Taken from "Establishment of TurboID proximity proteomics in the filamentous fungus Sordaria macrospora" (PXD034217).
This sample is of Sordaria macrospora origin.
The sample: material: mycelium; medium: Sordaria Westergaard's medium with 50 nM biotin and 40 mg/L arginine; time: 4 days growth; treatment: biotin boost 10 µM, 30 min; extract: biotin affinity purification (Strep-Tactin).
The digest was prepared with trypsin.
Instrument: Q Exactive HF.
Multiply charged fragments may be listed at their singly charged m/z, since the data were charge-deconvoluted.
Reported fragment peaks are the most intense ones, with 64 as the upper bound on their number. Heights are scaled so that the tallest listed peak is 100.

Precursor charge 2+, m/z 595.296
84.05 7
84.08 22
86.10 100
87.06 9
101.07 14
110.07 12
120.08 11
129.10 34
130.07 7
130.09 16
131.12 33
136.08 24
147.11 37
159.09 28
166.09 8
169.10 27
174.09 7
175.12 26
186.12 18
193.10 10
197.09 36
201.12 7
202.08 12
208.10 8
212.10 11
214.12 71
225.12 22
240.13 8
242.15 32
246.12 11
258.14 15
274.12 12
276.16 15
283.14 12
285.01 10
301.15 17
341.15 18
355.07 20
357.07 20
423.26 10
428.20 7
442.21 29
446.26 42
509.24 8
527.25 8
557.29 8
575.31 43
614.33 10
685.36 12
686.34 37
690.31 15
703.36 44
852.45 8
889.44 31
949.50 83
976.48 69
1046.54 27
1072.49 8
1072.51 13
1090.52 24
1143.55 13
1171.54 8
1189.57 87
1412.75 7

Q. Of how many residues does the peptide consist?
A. Number of residues: 10.

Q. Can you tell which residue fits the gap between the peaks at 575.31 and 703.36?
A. Gap 128.05: glutamine (Q), residue mass 128.06.

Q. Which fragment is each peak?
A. Imm-L/I = 86.10 | b2+ = 214.12 | y8+ = 976.48 | y6+ = 703.36 | y5+ = 575.31 | y4+ = 446.26 | y1+ = 147.11 | y6-NH3+ = 686.34 | b2-NH3+ = 197.09 | y1-H2O+ = 129.10 | y7+ = 889.44 | Imm-W = 159.09 | y9+ = 1090.52 | Imm-K-NH3 = 84.08 | a2+ = 186.12 | b3+ = 301.15 | y1-NH3+ = 130.09 | y2-H2O+ = 258.14 | y2+ = 276.16 | Imm-Q = 101.07 | y9-H2O+ = 1072.51 | internal NS = 202.08 | b3-H2O+ = 283.14 | y6-H2O+ = 685.36 | internal SW = 274.12 | internal SW-CO = 246.12 | Imm-N = 87.06 | y5-H2O+ = 557.29 | Imm-E-H2O = 84.05 | internal NS-CO = 174.09

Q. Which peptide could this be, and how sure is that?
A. VNSWQEGLEK (99%)

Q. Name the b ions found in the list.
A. b2 and b3.